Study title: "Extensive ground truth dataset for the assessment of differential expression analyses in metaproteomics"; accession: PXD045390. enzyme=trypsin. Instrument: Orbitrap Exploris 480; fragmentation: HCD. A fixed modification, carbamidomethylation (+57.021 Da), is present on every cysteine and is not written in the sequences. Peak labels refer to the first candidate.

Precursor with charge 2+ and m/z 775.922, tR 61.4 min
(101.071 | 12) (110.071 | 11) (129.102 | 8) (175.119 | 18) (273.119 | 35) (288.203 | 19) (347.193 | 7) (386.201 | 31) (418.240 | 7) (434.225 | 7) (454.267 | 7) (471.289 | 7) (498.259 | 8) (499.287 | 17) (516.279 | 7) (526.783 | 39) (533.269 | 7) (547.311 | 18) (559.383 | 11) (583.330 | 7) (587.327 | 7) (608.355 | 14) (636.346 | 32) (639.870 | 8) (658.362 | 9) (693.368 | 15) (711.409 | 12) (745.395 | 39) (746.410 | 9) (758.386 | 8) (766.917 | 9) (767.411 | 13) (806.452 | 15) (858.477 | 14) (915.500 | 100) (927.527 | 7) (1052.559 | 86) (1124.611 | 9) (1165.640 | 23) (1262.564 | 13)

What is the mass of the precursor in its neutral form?
1549.829 Da, obtained as 2 × (m/z − 1.00728).

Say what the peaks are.
101.071 imm. Q
110.071 imm. H
175.119 y1
273.119 b3
386.201 b4
471.289 a5
499.287 b5
526.783 y11^2+
583.330 y12^2+
587.327 y6
608.355 a6
636.346 b6
639.870 y13^2+
658.362 y7
693.368 b7
745.395 y8
766.917 parent-H2O^2+
767.411 parent-NH3^2+
806.452 b8
858.477 y9
915.500 y10
1052.559 y11
1165.640 y12

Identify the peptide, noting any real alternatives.
SGQLLHGISAAAAQAR (very high)

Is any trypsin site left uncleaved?
None.